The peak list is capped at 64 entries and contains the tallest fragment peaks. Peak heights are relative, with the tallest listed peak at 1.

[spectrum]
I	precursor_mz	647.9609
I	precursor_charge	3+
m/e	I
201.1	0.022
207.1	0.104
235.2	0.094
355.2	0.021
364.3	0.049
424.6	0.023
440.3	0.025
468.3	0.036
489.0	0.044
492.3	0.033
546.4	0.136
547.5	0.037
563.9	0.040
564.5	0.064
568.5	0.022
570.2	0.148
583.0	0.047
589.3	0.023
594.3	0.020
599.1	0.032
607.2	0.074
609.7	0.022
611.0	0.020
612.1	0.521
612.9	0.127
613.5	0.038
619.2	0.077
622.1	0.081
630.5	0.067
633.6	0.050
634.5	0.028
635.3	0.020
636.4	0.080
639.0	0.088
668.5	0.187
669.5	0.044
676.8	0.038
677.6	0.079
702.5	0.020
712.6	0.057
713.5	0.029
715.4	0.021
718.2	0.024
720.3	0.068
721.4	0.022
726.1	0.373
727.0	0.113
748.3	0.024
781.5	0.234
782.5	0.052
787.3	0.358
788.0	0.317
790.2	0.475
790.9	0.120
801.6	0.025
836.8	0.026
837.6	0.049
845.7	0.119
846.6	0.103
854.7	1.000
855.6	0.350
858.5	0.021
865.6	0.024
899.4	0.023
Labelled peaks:
* 489.0 = y8 2+
* 546.4 = y9 2+ +D
* 612.1 = y10 2+ +M
* 668.5 = y11 2+ +I
* 726.1 = y12 2+ +D
* 790.2 = y13 2+ +Q
* 854.7 = y14 2+ +E
* 570.2 = y14 3+
* 235.2 = b2 +SF
* 492.3 = b4 +EQ
* 607.2 = b5 +D
* 720.3 = b6 +I
* 845.7 = y14-H2O 2+
* 207.1 = a2
* 721.4 = b6 isotope
First choice: SFEQDIMDQMGIKEDR
Assignment confidence: near certain, 99%
Matched intensity: 51% | Bond coverage: 7 of 15 | Neutral mass: 1940.861 Da

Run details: Source organism: Magallana gigas. The sample: material: gill mitochondria; extract: phosphoprotein-enriched mitochondrial proteins. The peptides come from proteins digested with trypsin. Low-resolution MS/MS; allow 0.5 m/z on fragment masses.